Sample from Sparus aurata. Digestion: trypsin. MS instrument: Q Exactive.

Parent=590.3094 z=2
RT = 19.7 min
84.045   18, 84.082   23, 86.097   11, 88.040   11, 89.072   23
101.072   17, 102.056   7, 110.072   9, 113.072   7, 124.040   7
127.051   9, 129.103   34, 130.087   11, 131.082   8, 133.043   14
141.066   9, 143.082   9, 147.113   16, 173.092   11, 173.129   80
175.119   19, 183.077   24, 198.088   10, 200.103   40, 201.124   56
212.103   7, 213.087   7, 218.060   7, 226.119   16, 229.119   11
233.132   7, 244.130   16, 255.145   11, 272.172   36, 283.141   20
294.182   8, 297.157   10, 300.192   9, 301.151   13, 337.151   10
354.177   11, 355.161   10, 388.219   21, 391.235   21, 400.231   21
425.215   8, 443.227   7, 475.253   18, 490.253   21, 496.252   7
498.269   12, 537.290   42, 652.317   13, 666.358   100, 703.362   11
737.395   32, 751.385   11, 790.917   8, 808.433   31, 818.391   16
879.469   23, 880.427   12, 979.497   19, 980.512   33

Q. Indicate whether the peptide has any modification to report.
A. No, none.

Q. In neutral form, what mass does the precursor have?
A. 1178.604 Da, i.e. (m/z − 1.00728) × 2.

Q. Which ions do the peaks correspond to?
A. 175.12 y1 +R | 400.23 y3 +PQ | 537.29 y4 +H | 652.32 y5 +D | 751.39 y6 +V | 880.43 y7 +E | 979.50 y8 +V | 490.25 y8^2+ | 201.12 b2 +TV | 300.19 b3 +V | 173.13 a2 | 84.05 imm. E-H2O | 88.04 imm. D | 101.07 imm. Q | 102.06 imm. E | 110.07 imm. H

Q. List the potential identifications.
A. TVVEVDHPQR
Match probability: 0.98
Lower-ranked matches: none

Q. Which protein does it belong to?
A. Envoplakin-like (LOC115575925, A0A671U1W8), residues 176 to 185.

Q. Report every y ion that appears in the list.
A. y1, y3, y4, y5, y6, y7 and y8.

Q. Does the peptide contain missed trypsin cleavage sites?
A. No missed cleavages.